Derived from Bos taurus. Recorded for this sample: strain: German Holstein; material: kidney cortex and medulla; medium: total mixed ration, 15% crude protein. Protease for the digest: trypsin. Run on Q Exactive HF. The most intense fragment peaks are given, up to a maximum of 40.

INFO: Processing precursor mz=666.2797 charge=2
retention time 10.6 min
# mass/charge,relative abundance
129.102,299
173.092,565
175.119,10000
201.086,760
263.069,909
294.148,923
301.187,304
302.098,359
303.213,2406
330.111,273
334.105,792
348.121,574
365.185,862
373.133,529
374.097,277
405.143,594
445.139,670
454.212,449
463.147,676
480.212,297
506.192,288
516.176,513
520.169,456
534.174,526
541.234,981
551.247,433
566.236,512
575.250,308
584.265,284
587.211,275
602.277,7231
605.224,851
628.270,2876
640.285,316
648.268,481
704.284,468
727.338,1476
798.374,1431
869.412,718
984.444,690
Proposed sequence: AEM(ox)DAAVSSC(triox)KR
Assignment confidence: 0.90
Other possibilities: none in contention
Modifications: oxidation on M3 and trioxidation on C10 | Chemical formula: C49H86N16O23S2 | Precursor error: -3.4 ppm | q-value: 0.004 | Protein: Methylmalonate-semialdehyde/malonate-semialdehyde dehydrogenase [acylating], mitochondrial (ALDH6A1, Q07536) | Protein positions: 79-90 | Taxon: Bos taurus | Residues whose order the peaks leave open: A1-E2, S9-C10
Fragment ions:
ion	m/z
y1	175.119
y2	303.213
y4	541.234
y5	628.270
y6	727.338
y7	798.374
y8	869.412
y9	984.444
y10(2+)	566.236
b2	201.086
b3	348.121
b4	463.147
b6	605.224
b7	704.284
b3-H2O	330.111
b4-H2O	445.139
b5-H2O	516.176
b6-H2O	587.211
a2	173.092
internal M(ox)D	263.069
internal M(ox)DA	334.105
internal M(ox)DAA	405.143